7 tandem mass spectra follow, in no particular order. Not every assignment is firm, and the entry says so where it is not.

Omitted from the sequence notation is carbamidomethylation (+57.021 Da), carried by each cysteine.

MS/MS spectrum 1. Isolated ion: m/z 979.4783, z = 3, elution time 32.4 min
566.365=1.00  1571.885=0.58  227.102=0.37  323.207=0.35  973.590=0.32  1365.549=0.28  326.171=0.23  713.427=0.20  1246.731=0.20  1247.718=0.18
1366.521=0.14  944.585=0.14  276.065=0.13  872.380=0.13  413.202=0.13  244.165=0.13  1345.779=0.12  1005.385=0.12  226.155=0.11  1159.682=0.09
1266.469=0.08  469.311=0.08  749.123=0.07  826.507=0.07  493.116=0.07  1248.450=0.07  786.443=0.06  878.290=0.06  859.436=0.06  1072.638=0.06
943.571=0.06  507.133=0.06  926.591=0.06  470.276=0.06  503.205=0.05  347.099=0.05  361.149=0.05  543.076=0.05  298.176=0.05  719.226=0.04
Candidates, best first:
#1 DCGCK[Methyl]PCICTVPEVSSVFIFPPKPK	0.65
Fragment annotation:
226.155	y2-18
227.102	int. PE
244.165	y2
276.065	b2
298.176	int. TVP
323.207	int. PPK
326.171	int. VPE
413.202	int. PEVS
469.311	y4
470.276	int. FPPK
493.116	b4
503.205	b8^2
566.365	y5
713.427	y6
786.443	y14^2
826.507	y7
973.590	y8
1005.385	b8
1072.638	y9
1159.682	y10
1246.731	y11
1248.450	b10-18
1266.469	b10
1345.779	y12
1365.549	b11
1571.885	y14

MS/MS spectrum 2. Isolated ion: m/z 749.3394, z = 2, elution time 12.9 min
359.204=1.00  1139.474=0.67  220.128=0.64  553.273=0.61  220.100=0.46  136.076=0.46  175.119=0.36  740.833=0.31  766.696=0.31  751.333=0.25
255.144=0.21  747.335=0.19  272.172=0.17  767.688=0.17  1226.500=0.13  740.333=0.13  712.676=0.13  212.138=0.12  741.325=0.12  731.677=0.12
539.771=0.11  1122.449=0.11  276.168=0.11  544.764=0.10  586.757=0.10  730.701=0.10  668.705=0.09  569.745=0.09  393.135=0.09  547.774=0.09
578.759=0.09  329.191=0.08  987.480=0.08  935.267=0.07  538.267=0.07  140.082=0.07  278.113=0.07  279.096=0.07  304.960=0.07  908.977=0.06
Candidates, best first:
#1 GGYDSPR[Methyl]GGYDSPR	0.40
Fragment annotation:
136.076	Y immonium
175.119	y1
255.144	y2-17
272.172	y2
278.113	b3
279.096	int. YD
359.204	y3
393.135	b4
544.764	y10-17^2
553.273	y10^2
740.333	precursor-18^2
740.833	precursor-17^2
747.335	b7
751.333	y7
1122.449	b11-17
1139.474	b11
1226.500	b12

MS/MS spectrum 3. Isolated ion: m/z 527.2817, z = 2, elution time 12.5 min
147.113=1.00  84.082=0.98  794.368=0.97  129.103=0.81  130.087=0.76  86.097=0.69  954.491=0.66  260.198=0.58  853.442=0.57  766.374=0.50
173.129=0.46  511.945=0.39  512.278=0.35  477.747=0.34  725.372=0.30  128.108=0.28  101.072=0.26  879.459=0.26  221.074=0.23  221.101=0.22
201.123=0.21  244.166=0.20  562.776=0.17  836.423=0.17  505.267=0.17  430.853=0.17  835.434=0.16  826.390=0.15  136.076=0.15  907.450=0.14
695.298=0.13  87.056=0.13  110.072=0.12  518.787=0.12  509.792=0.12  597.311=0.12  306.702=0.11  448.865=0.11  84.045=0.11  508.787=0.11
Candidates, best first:
#1 VTQQVSELK plus a sodium ion in place of a proton (+21.982 Da), site not determined	0.90
Fragment annotation:
84.045	Q-17 immonium
84.082	K-17 immonium
86.097	L/I immonium
101.072	Q immonium
129.103	y1-18
130.087	y1-17
147.113	y1
173.129	a2
201.123	b2
260.198	y2
477.747	y8^2
766.374	a7
794.368	b7
835.434	y7-18
836.423	y7-17
853.442	y7
879.459	a8
907.450	b8
954.491	y8

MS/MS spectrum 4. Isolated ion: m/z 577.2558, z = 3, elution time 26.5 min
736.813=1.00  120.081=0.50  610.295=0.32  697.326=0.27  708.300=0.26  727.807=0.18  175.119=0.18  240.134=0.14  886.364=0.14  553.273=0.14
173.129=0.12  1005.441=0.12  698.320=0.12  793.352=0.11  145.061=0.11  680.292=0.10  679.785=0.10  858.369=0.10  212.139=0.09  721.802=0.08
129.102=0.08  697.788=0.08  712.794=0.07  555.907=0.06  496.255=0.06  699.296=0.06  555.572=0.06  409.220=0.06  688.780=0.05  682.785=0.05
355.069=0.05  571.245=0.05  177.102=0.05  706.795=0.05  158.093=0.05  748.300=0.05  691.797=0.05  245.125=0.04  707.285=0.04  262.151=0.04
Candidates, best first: unassigned

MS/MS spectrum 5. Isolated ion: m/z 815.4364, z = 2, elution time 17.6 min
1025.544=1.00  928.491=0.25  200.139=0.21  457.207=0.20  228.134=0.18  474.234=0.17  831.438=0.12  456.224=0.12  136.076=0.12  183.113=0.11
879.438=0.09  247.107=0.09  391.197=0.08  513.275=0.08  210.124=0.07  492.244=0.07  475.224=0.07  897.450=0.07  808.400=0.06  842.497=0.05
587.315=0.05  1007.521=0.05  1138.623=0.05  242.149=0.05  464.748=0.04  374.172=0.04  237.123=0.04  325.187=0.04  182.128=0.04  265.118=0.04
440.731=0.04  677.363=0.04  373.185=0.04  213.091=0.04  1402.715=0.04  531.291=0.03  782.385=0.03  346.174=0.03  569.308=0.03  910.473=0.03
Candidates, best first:
#1 QVYTIPPPKEQMAK	0.90
Modified residues: none; Explained intensity: 70%; Bonds covered: 6 of 13
Fragment annotation:
136.076	Y immonium
200.139	a2
210.124	b2-18
228.134	b2
237.123	int. YT-28
247.107	int. YT-18
265.118	int. YT
373.185	b3-18
374.172	b3-17
391.197	b3
464.748	y8^2
474.234	b4-18
492.244	b4
513.275	y9^2
587.315	b5-18
677.363	int. PPPKEQ
831.438	y7
910.473	y8-18
928.491	y8
1025.544	y9
1138.623	y10

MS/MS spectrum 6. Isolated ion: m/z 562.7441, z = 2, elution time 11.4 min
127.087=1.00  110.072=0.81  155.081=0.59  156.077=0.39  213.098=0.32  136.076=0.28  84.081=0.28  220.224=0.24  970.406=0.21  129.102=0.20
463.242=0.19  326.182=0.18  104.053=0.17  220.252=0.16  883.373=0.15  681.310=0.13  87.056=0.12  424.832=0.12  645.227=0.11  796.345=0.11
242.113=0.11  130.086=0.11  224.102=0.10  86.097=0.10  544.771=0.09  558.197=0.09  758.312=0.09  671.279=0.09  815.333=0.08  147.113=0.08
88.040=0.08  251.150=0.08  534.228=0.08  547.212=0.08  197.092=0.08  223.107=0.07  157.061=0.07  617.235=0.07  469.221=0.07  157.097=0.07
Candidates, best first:
#1 GPSSDSMHLGH	0.99
Modified residues: none; Explained intensity: 65%; Bonds covered: 9 of 10
Fragment annotation:
86.097	L/I immonium
88.040	D immonium
104.053	M immonium
110.072	H immonium
127.087	a2
155.081	b2
156.077	y1
213.098	y2
224.102	b3-18
242.113	b3
251.150	int. HL
326.182	y3
463.242	y4
469.221	int. SMHL
534.228	y10^2
681.310	y6
796.345	y7
883.373	y8
970.406	y9

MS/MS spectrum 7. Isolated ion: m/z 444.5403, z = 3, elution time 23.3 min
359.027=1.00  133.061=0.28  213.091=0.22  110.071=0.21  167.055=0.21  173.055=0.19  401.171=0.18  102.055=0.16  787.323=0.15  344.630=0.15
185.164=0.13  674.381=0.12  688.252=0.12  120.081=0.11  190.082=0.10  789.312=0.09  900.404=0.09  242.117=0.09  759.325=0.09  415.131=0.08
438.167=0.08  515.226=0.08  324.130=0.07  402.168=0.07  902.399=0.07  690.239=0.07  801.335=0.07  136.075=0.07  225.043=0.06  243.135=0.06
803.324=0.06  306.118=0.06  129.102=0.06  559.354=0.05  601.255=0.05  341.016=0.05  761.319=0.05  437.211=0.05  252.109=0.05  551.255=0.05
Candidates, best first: not identified

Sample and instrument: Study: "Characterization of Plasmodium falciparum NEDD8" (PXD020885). The sample derives from Saccharomyces cerevisiae. Proteins were cut into peptides with trypsin. The mass spectrometer used was Q Exactive HF, with HCD as the fragmentation method.